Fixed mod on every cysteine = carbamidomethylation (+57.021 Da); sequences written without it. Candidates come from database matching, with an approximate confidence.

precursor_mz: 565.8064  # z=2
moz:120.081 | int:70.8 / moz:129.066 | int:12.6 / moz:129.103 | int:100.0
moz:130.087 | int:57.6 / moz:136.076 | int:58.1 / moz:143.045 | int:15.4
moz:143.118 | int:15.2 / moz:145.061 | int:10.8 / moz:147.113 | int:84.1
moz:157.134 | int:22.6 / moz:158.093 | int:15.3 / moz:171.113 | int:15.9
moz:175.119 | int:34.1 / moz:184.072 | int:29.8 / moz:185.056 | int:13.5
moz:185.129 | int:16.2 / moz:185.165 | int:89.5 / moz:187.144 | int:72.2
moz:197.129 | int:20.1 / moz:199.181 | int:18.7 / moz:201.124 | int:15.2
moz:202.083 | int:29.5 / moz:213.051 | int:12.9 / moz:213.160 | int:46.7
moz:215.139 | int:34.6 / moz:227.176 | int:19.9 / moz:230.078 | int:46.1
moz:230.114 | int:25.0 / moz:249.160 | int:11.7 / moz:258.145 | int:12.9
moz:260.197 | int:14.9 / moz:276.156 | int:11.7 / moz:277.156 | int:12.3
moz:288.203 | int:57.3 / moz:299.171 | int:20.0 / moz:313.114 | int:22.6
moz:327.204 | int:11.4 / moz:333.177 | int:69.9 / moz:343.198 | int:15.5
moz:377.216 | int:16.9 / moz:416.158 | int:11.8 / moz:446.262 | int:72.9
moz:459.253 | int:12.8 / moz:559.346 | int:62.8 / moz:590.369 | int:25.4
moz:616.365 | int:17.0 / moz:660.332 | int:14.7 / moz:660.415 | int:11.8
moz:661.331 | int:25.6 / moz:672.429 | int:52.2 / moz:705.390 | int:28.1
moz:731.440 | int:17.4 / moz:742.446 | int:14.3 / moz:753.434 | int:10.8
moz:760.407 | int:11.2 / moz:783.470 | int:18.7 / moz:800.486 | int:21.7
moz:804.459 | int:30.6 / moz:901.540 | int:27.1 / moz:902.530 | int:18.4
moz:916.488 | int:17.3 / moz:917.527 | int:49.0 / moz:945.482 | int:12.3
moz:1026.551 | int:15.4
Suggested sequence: NDTQIILGEK
ID confidence: almost certain
Chemical formula: C48H83N13O18; Calculated monoisotopic mass: 1129.5979 Da; Explained intensity: 38%; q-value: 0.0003; Residues the ladder does not order: N1-D2
Interpreted peaks: y1 = 147.113; y2 = 276.156; y3 = 333.177; y4 = 446.262; y5 = 559.346; y6 = 672.429; y7 = 800.486; y8 = 901.540; b2 = 230.078; y1-H2O = 129.103; y1-NH3 = 130.087; y2-H2O = 258.145; y7-NH3 = 783.470; b2-NH3 = 213.051; b3-H2O = 313.114; a2 = 202.083; internal TQI = 343.198

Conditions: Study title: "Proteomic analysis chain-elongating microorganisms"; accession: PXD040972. Sample conditions: organism: Clostridium kluyveri-dominated enrichment culture; material: cell pellet; medium: mineral medium. Proteins were digested with trypsin. Fragmentation was carried out by HCD, with Q Exactive as the instrument.